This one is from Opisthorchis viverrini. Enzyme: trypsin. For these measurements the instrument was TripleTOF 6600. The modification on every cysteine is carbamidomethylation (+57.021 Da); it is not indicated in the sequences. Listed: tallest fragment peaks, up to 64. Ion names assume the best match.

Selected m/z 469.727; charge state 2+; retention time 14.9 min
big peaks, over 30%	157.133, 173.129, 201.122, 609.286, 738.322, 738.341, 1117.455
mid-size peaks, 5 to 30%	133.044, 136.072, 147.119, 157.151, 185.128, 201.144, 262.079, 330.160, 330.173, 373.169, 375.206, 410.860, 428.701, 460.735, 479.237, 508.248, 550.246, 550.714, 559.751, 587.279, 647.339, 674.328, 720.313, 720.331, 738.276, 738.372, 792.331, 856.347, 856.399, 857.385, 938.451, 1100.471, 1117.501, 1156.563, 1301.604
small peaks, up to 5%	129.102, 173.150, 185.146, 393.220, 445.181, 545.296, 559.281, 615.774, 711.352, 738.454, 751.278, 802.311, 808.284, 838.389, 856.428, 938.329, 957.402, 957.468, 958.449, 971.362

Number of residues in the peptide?
Residues: 8.

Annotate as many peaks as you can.
393.220 = y3 +VM(ox)K | 508.248 = y4 +D | 609.286 = y5 +T | 738.341 = y6 +E | 201.122 = b2 +SL | 330.160 = b3 +E | 792.331 = b7 | 129.102 = y1-H2O | 375.206 = y3-H2O | 674.328 = y6-CH4SO | 720.331 = y6-H2O | 173.129 = a2

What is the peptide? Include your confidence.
{"SLETDVM(ox)K": "confident"}

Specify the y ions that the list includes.
y3, y4, y5 and y6.

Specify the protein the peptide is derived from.
Annexin (T265_09134, A0A074ZHV1), residues 143 to 150; it is shared, with other genes numbering 1.

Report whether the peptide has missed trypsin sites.
No site was missed.

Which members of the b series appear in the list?
b2, b3 and b7.